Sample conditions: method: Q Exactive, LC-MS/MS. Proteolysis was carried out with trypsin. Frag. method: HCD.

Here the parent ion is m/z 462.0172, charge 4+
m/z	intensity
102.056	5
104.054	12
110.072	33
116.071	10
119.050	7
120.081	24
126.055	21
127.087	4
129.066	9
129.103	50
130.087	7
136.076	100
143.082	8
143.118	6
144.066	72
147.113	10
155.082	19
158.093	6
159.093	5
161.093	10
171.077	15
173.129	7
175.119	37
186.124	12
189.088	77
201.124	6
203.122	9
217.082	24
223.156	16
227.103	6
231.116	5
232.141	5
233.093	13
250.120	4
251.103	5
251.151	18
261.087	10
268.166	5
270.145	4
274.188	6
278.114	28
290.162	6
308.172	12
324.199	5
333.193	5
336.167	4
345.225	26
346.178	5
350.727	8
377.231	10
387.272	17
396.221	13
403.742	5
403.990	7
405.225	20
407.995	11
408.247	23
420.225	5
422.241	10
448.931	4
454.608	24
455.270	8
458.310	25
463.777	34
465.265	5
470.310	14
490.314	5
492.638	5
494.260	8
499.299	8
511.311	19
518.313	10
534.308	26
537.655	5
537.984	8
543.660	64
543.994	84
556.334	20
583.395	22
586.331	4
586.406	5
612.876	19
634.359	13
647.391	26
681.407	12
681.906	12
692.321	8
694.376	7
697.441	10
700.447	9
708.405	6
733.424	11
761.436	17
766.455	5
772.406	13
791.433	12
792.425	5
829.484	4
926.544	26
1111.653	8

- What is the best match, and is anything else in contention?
  DTPGLHIGKPENKLGLR, secure

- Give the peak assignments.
  543.99 -> y15(3+) 13C, 189.09 -> a2, 543.66 -> y15(3+), 175.12 -> y1, 463.78 -> y8(2+), 110.07 -> Imm-H, 926.54 -> y8, 345.23 -> y3, 458.31 -> y4, 454.61 -> y12(3+), 217.08 -> b2, 556.33 -> y10(2+), 405.23 -> internal PGLH, 612.88 -> y11(2+), 511.31 -> y14(3+), 308.17 -> internal GLH, 681.91 -> y12(2+) 13C, 681.41 -> y12(2+), 408.00 -> y15(4+), 518.31 -> internal PGLHI, 700.45 -> y6, 350.73 -> y6(2+), 1111.65 -> y10, 694.38 -> b13(2+), 158.09 -> y1-NH3, 586.41 -> y5, 102.06 -> Imm-E, 268.17 -> internal PGL, 766.46 -> y14(2+), 829.48 -> y7